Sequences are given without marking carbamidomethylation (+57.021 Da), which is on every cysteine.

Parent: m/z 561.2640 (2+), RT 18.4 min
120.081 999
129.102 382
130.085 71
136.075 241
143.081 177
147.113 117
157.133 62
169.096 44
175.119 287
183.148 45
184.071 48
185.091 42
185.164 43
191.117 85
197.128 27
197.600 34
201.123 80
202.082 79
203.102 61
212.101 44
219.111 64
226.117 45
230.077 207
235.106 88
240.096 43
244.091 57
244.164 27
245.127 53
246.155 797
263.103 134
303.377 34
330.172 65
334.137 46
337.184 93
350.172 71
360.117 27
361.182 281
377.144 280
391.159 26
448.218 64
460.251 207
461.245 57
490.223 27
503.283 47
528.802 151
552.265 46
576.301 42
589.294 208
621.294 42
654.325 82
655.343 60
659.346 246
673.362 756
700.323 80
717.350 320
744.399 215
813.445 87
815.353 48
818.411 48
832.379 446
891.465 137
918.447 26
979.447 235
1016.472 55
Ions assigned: 120.081 [F immonium]; 143.081 [b2]; 175.119 [y1]; 191.117 [AF-CO internal]; 219.111 [AF internal]; 235.106 [FD-CO internal]; 244.091 [DQ internal]; 246.155 [y2]; 263.103 [FD internal]; 334.137 [AFD internal]; 350.172 [y6-H2O++]; 361.182 [y3]; 391.159 [FDQ internal]; 460.251 [y4]; 490.223 [y8++]; 589.294 [y5]; 700.323 [y6-NH3]; 717.350 [y6]; 815.353 [y7-NH3]; 832.379 [y7]; 979.447 [y8]
Best candidate: AAFDQEVN[Deamidated]AR
How sure: 99%
Alternatives: none
Mods: deamidation on N8; Molecular formula: C47H72N14O18; Precursor error: -1.3 ppm; Explained intensity: 51%; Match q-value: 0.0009; Precursor neutral mass: 1120.513 Da

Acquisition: enzyme=trypsin. Fragmentation used: HCD.